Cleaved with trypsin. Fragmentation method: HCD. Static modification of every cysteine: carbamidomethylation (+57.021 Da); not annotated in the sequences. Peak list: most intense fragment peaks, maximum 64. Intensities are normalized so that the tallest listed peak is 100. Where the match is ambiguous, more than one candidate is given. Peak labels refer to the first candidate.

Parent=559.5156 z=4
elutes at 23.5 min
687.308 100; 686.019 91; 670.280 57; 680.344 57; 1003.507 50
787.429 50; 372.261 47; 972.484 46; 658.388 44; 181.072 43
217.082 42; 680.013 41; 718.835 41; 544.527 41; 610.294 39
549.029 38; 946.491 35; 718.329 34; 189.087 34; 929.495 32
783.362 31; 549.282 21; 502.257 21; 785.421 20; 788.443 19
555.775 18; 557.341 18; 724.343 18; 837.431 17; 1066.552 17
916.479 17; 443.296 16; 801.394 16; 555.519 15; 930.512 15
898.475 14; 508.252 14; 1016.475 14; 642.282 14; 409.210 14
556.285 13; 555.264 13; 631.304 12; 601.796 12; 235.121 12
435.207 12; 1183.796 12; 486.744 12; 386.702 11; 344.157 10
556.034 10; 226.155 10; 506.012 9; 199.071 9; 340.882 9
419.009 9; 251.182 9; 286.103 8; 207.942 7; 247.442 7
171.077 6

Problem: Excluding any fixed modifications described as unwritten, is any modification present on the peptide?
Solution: No.

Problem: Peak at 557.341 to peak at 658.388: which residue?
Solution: Observed 101.047, residue mass 101.048, matched to threonine (T).

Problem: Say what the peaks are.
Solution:
ion	m/z
y3 +PKK	372.261
y4 +A	443.296
y5 +N	557.341
y6 +T	658.388
y7 +E	787.429
y8 +E	916.479
y9 +S	1003.507
y9 2+	502.257
y11 2+ +SE	610.294
y13 2+ +SE	718.329
b6	687.308
b6 2+	344.157
b9 +ISE	1016.475
b6-NH3	670.280
b7-NH3	783.362
b8-H2O 2+	435.207
precursor-NH3 4+	555.264
precursor-NH3 4+ isotope	555.519
y13 2+ isotope	718.835

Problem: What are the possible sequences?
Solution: QGRSEEISESESEETNAPKK
Match confidence: 0.99